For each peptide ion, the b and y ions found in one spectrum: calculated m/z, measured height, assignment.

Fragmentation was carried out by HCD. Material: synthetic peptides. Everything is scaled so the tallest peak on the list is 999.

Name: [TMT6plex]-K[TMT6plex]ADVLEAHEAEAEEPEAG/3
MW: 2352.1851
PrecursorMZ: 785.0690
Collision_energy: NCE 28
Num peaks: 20
147.076 30 y(2)
276.119 20 y(3)
373.172 649 y(4)
387.250 70 b(3)(2+)
493.326 10 b(5)(2+)
502.214 30 y(5)
557.847 30 b(6)(2+)
593.366 60 b(7)(2+)
661.895 100 b(8)(2+)
726.417 220 b(9)(2+)
761.935 190 b(10)(2+)
773.492 40 b(3)
826.456 330 b(11)(2+)
861.975 230 b(12)(2+)
872.561 10 b(4)
926.496 410 b(13)(2+)
991.018 999 b(14)(2+)
1104.065 50 b(16)(2+)
1114.687 20 b(6)
1185.724 30 b(7)

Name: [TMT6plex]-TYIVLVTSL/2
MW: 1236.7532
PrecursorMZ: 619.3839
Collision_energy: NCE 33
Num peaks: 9
132.102 80 y(1)
219.134 320 y(2)
320.182 100 y(3)
494.281 60 b(2)
607.365 290 b(3)
706.434 959 b(4)
819.518 999 b(5)
918.586 350 b(6)
1019.634 90 b(7)

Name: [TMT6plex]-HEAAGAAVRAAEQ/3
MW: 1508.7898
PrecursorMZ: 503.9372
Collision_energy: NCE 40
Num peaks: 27
147.076 300 y(1)
184.118 160 b(1)(2+)
248.639 899 b(2)(2+)
276.119 20 y(2)
284.158 849 b(3)(2+)
319.677 190 b(4)(2+)
348.187 390 b(5)(2+)
367.229 999 b(1)
383.706 70 b(6)(2+)
418.193 10 y(4)
419.224 30 b(7)(2+)
496.272 569 b(2)
546.809 90 b(9)(2+)
567.309 280 b(3)
574.294 100 y(5)
582.328 30 b(10)(2+)
617.846 30 b(11)(2+)
638.346 100 b(4)
673.363 130 y(6)
682.368 30 b(12)(2+)
695.367 140 b(5)
744.400 230 y(7)
766.405 50 b(6)
815.437 70 y(8)
837.442 30 b(7)
872.458 170 y(9)
943.496 70 y(10)

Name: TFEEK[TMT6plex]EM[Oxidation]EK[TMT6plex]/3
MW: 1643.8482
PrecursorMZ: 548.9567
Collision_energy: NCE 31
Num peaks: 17
249.123 509 b(2)
326.681 80 y(3)(2+)
376.276 430 y(1)
378.166 110 b(3)
391.202 10 y(4)(2+)
432.737 70 b(5)(2+)
497.258 80 b(6)(2+)
505.318 539 y(2)
507.209 30 b(4)
569.831 420 y(5)(2+)
634.352 529 y(6)(2+)
652.354 210 y(3)
698.873 999 y(7)(2+)
772.408 60 y(8)(2+)
781.396 210 y(4)
864.466 60 b(5)
993.509 40 b(6)

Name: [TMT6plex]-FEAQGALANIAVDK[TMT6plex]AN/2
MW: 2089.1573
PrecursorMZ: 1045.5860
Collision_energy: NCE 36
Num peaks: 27
377.239 440 b(1)
506.281 859 b(2)
561.356 999 y(3)
577.318 490 b(3)
676.383 360 y(4)
705.377 500 b(4)
762.398 350 b(5)
775.451 220 y(5)
833.435 609 b(6)
846.488 330 y(6)
944.041 170 b(14)(2+)
946.520 360 b(7)
959.572 100 y(7)
979.559 90 b(15)(2+)
1017.557 230 b(8)
1073.615 140 y(8)
1131.600 260 b(9)
1144.652 170 y(9)
1244.684 130 b(10)
1257.736 80 y(10)
1315.721 100 b(11)
1328.774 30 y(11)
1385.795 80 y(12)
1414.789 30 b(12)
1513.854 20 y(13)
1529.816 50 b(13)
1584.891 30 y(14)

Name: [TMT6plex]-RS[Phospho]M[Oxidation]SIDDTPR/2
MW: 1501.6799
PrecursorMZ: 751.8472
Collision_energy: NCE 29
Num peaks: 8
175.119 100 y(1)
272.172 270 y(2)
373.219 999 y(3)
386.271 120 b(1)
488.246 599 y(4)
603.273 60 y(5)
1015.448 260 b(6)
1130.475 300 b(7)

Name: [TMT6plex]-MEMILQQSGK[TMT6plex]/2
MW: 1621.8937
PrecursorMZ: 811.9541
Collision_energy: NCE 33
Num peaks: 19
361.211 579 b(1)
376.276 310 y(1)
388.727 10 y(5)(2+)
433.297 509 y(2)
490.253 919 b(2)
520.329 779 y(3)
621.294 999 b(3)
648.388 609 y(4)
734.378 969 b(4)
776.446 629 y(5)
847.462 609 b(5)
889.530 669 y(6)
975.520 300 b(6)
1002.615 220 y(7)
1103.579 170 b(7)
1133.655 210 y(8)
1190.611 60 b(8)
1247.633 30 b(9)
1262.698 170 y(9)

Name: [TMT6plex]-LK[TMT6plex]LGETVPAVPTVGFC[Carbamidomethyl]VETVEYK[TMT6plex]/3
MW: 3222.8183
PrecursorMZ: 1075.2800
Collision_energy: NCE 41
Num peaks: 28
343.254 80 b(1)
350.760 30 b(2)(2+)
376.276 370 y(1)
407.302 40 b(3)(2+)
435.812 40 b(4)(2+)
500.334 460 b(5)(2+)
539.339 400 y(2)
550.858 999 b(6)(2+)
600.392 829 b(7)(2+)
648.918 170 b(8)(2+)
668.382 330 y(3)
684.437 390 b(9)(2+)
700.512 190 b(2)
733.971 40 b(10)(2+)
767.450 150 y(4)
813.596 90 b(3)
868.498 150 y(5)
870.618 40 b(4)
997.540 120 y(6)
999.660 220 b(5)
1096.609 70 y(7)
1100.708 250 b(6)
1199.776 220 b(7)
1256.639 60 y(8)
1367.866 100 b(9)
1403.708 20 y(9)
1460.729 30 y(10)
1466.935 40 b(10)

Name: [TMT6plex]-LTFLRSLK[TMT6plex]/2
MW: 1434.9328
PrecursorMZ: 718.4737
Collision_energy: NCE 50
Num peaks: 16
343.254 959 b(1)
376.276 450 y(1)
430.781 30 b(5)(2+)
444.302 999 b(2)
489.360 160 y(2)
547.350 160 y(7)(2+)
576.392 270 y(3)
591.370 729 b(3)
704.454 290 b(4)
732.493 30 y(4)
845.577 20 y(5)
860.556 80 b(5)
947.588 30 b(6)
992.645 30 y(6)
1060.672 30 b(7)
1093.693 30 y(7)

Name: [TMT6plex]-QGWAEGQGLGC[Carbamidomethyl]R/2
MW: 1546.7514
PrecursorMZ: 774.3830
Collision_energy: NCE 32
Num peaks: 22
175.119 500 y(1)
335.150 40 y(2)
358.229 999 b(1)
392.171 180 y(3)
415.250 400 b(2)
505.255 50 y(4)
562.277 230 y(5)
601.330 549 b(3)
672.367 420 b(4)
690.335 60 y(6)
747.357 829 y(7)
801.409 709 b(5)
858.431 190 b(6)
876.399 280 y(8)
947.436 500 y(9)
986.489 300 b(7)
1043.511 420 b(8)
1133.516 250 y(10)
1156.595 330 b(9)
1190.537 939 y(11)
1213.616 160 b(10)
1373.647 260 b(11)

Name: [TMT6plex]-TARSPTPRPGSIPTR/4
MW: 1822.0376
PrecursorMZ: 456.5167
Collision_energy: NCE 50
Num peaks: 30
175.119 999 y(1)
187.113 40 y(3)(2+)
276.167 130 y(2)
279.682 400 b(3)(2+)
295.175 40 y(8)(3+)
323.198 160 b(4)(2+)
331.218 430 b(1)
364.208 20 y(7)(2+)
366.219 10 b(8)(3+)
371.724 20 b(5)(2+)
373.219 450 y(3)
402.255 320 b(2)
417.577 20 b(10)(3+)
422.248 150 b(6)(2+)
442.259 10 y(8)(2+)
446.588 20 b(11)(3+)
470.774 20 b(7)(2+)
486.303 70 y(4)
490.785 80 y(9)(2+)
548.825 10 b(8)(2+)
558.356 30 b(3)
573.336 90 y(5)
589.836 20 y(11)(2+)
625.862 30 b(10)(2+)
630.357 210 y(6)
633.352 50 y(12)(2+)
711.402 30 y(13)(2+)
727.410 430 y(7)
843.489 20 b(6)
940.541 20 b(7)